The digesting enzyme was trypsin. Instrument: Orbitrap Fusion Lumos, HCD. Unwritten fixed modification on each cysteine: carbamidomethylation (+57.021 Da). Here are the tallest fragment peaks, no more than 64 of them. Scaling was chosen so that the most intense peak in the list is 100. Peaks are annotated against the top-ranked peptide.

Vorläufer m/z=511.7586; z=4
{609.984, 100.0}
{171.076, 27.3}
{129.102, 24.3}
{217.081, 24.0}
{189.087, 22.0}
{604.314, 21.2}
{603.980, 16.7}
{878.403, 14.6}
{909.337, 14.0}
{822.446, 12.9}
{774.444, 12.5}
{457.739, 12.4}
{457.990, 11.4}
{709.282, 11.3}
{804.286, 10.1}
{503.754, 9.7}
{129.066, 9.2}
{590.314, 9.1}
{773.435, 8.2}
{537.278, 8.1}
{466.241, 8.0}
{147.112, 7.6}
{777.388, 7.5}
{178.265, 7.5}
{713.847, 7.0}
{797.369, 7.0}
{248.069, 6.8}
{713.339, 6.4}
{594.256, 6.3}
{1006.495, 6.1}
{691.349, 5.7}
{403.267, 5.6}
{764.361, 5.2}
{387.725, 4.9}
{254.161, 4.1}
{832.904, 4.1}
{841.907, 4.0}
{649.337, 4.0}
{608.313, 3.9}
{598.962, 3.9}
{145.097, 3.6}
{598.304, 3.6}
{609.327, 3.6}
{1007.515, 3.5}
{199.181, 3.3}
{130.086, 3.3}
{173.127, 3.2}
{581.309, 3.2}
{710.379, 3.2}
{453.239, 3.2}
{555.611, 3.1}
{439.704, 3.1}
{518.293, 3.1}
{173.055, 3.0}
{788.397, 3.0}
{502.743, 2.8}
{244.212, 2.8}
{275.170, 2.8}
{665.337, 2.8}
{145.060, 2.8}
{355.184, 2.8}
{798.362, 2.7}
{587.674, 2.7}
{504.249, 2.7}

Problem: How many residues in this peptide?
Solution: 18 amino acid residues.

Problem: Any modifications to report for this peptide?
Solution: None to report.

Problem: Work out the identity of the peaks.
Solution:
129.102  y1-18
130.086  y1-17
147.112  y1
189.087  a2
217.081  b2
275.170  y2
403.267  y3
439.704  y7^2
457.739  y16^4
457.990  y16^4 iso1
466.241  internal-DPRP
503.754  y8^2
518.293  y4
537.278  internal-PRPDA
608.313  internal-PRPDAA
609.984  y16^3
649.337  y5
764.361  y6
878.403  y7
1006.495  y8

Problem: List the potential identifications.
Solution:
  TDPRPDAATIKNDMDKQK, 99%